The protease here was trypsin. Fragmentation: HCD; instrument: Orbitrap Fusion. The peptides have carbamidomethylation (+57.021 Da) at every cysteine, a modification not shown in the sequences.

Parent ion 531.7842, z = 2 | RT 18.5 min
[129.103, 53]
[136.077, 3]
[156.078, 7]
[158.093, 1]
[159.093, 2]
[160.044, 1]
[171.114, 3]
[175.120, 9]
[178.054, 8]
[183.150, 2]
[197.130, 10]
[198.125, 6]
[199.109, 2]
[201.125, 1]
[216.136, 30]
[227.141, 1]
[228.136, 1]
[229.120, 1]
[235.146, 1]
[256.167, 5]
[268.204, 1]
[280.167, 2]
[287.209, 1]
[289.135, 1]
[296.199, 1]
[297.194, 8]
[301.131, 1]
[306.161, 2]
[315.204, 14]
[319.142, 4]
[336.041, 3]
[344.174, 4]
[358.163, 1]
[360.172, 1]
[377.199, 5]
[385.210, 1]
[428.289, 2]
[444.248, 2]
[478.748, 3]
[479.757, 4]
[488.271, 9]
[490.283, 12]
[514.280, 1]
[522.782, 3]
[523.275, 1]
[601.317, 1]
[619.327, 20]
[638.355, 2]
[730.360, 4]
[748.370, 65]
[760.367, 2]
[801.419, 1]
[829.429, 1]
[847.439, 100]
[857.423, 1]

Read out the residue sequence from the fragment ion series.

Precursor m/z 531.7842, charge 2+, neutral mass 1061.554 Da.

Beginning at water plus a proton (19.018), read the y ions from the C-terminus:
y1 175.120: +156.102 = R
y2 306.161: +131.041 = M
y3 377.199: +71.038 = A
y4 490.283: +113.084 = L/I
y5 619.327: +129.044 = E
y6 748.370: +129.043 = E
y7 847.439: +99.069 = V
From: last y ion; to: whole peptide (MH+); difference: 215.12 = a gap (could be K + S, in either order)

With a proton (1.007) as the starting point, the b ladder from the N-terminus reads:
b2 216.136: +215.129 = a gap (could be K + S, in either order)
b3 315.204: +99.068 = V
b4 444.248: +129.044 = E

These singly charged ions give only part of the sequence: [gap 215.129]VEELAMR. Each L may be isoleucine.

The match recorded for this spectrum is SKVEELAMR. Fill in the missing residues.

- SK: calculated 215.127, observed 215.129
Whole peptide: calculated 1061.554 Da, measured 1061.554.

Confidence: confident, 99%
Peak labels: 158.093 [y(1)-NH3] | 175.120 [y(1)] | 198.125 [b(2)-H2O] | 199.109 [b(2)-NH3] | 201.125 [internal VE-CO] | 216.136 [b(2)] | 229.120 [internal VE] | 287.209 [a(3)] | 289.135 [y(2)-NH3] | 297.194 [b(3)-H2O] | 306.161 [y(2)] | 315.204 [b(3)] | 358.163 [internal VEE] | 360.172 [y(3)-NH3] | 377.199 [y(3)] | 444.248 [b(4)] | 479.757 [y(8)-NH3 2+] | 488.271 [y(8) 2+] | 490.283 [y(4)] | 522.782 [precursor-H2O 2+] | 523.275 [precursor-NH3 2+] | 601.317 [y(5)-H2O] | 619.327 [y(5)] | 730.360 [y(6)-H2O] | 748.370 [y(6)] | 829.429 [y(7)-H2O] | 847.439 [y(7)]